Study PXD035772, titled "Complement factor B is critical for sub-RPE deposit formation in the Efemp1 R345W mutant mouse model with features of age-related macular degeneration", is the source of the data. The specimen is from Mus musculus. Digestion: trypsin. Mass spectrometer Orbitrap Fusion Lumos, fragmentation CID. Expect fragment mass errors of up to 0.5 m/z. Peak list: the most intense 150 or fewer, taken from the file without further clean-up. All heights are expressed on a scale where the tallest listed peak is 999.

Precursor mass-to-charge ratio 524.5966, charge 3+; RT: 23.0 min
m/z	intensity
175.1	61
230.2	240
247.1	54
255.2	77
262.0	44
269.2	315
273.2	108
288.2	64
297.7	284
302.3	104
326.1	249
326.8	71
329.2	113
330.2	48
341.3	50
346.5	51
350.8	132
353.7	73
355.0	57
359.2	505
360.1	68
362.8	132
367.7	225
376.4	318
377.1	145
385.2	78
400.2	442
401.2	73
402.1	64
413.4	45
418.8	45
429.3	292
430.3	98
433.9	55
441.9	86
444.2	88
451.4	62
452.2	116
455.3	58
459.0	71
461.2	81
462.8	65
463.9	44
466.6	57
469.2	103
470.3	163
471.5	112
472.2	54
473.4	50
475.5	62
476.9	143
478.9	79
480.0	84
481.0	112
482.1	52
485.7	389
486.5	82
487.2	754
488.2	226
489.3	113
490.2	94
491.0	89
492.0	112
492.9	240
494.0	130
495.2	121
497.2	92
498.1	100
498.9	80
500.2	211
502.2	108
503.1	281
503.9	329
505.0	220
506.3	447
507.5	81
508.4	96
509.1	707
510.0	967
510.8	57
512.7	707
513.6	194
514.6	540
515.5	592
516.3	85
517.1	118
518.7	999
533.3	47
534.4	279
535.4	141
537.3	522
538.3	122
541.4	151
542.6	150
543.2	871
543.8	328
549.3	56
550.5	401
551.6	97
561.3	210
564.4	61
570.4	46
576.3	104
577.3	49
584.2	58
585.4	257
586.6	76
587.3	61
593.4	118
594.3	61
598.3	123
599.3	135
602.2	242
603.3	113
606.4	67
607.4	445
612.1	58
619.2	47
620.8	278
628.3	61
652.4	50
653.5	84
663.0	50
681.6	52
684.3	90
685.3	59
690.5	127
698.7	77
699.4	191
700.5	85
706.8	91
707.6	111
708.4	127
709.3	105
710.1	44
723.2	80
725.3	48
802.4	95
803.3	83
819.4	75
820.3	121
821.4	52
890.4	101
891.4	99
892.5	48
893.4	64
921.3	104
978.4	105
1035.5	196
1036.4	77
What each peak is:
175.1	y1 +R
262.0	y2 +S
359.2	y3 +P
487.2	y4 +Q
602.2	y5 +D
820.3	y6 +W[Dioxidation]
921.3	y7 +T
461.2	y7²⁺
978.4	y8 +G
1035.5	y9 +G
329.2	b1 +[TMT6plex]-V
400.2	b2 +A
537.3	b3 +H
269.2	b3²⁺
297.7	b4²⁺ +G
485.7	b7²⁺ +GTW[Dioxidation]
543.2	b8²⁺ +D
607.4	b9²⁺ +Q
699.4	b11²⁺ +PS
584.2	y5-H2O
576.3	b4-H2O
509.1	a3 or y9-H2O²⁺
360.1	y3 iso1
401.2	b2 iso1
488.2	y4 iso1
538.3	b3 iso1
577.3	b4-H2O iso1
603.3	y5 iso1
821.4	y6 iso1
1036.4	y9 iso1
Suggested sequence: [TMT6plex]-VAHGGTW[Dioxidation]DQPSR
Match probability: 0.90
Formula: C64[13C]4H103N20[15N]O22 | Calculated monoisotopic mass: 1570.7691 Da | Share of listed intensity explained: 30% | Bonds covered: 11 of 11 | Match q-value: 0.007 | Organism: Mus musculus